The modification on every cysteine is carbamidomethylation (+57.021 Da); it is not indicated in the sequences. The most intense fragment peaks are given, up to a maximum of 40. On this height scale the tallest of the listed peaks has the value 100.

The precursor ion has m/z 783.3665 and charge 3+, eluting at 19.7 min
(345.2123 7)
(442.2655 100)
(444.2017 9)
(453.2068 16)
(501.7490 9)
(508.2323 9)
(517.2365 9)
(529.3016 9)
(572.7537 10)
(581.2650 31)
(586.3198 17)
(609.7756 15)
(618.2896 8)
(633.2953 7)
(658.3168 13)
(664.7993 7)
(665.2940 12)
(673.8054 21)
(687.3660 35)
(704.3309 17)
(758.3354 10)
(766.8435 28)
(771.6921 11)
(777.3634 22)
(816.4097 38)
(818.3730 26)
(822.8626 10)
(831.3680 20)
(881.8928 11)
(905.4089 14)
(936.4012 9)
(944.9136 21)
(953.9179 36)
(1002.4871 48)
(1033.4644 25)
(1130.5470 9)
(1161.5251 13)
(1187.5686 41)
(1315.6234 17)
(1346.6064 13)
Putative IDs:
  RQSSSSANSQQGQWETGSPPTK, 99%
Modified residues: none; Intensity explained: 95%; Bonds covered: 14 of 21; Measured neutral mass: 2347.078 Da; Order taken from the database: R1-S6, P20-K22
Peak assignments:
y3: 345.2123
y4: 442.2655
b9-18^2: 444.2017
b9^2: 453.2068
y9^2: 501.7490
b10-18^2: 508.2323
b10^2: 517.2365
y5: 529.3016
b11-17^2: 572.7537
b11^2: 581.2650
y6: 586.3198
b12^2: 609.7756
b6: 633.2953
y12^2: 658.3168
b13-18^2: 664.7993
b13-17^2: 665.2940
b13^2: 673.8054
y7: 687.3660
b7: 704.3309
b14-17^2: 758.3354
b14^2: 766.8435
prec-18^3: 777.3634
y8: 816.4097
b8: 818.3730
b15^2: 831.3680
b16^2: 881.8928
b9: 905.4089
b18-18^2: 944.9136
b18^2: 953.9179
y9: 1002.4871
b10: 1033.4644
y10: 1130.5470
b11: 1161.5251
y11: 1187.5686
y12: 1315.6234
b13: 1346.6064

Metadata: Conditions of this sample: run type: standard. Dissociation method: HCD. Source: synthetic peptides.